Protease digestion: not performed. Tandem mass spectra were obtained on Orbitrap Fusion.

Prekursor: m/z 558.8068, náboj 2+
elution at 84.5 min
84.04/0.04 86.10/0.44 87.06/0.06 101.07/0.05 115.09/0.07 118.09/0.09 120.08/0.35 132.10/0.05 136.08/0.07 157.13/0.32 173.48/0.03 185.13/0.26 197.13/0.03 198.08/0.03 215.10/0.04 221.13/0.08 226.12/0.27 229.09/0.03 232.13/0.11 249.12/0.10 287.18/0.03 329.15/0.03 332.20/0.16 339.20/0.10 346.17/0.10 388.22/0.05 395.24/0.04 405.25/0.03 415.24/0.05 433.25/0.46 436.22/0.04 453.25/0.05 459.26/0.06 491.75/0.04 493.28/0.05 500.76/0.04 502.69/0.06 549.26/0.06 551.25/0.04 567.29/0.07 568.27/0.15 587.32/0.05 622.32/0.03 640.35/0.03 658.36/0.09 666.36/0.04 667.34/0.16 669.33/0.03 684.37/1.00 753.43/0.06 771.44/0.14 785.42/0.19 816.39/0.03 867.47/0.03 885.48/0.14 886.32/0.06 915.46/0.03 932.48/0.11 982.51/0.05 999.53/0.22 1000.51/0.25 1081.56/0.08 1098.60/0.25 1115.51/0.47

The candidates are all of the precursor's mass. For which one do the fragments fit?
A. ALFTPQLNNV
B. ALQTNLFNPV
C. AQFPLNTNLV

Which one? A, ALFTPQLNNV. Matching the b and y ions to the spectrum gives 15 for A, 4 for B and 2 for C.

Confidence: 0.99
Peak assignments: 84.04 -> Imm-Q-NH3; 86.10 -> Imm-L/I; 87.06 -> Imm-N; 101.07 -> Imm-Q; 118.09 -> y1; 120.08 -> Imm-F; 157.13 -> a2; 185.13 -> b2; 215.10 -> y2-NH3; 221.13 -> FT-CO internal; 226.12 -> PQ internal; 229.09 -> NN internal; 232.13 -> y2; 249.12 -> FT internal; 329.15 -> y3-NH3; 332.20 -> b3; 339.20 -> PQL internal; 346.17 -> y3; 405.25 -> a4; 415.24 -> b4-H2O; 433.25 -> b4; 453.25 -> PQLN internal; 459.26 -> y4; 567.29 -> PQLNN internal; 587.32 -> y5; 640.35 -> b6-H2O; 658.36 -> b6; 667.34 -> y6-NH3; 684.37 -> y6; 753.43 -> b7-H2O; 771.44 -> b7; 785.42 -> y7; 867.47 -> b8-H2O; 885.48 -> b8; 915.46 -> y8-NH3; 932.48 -> y8; 982.51 -> b9-NH3; 999.53 -> b9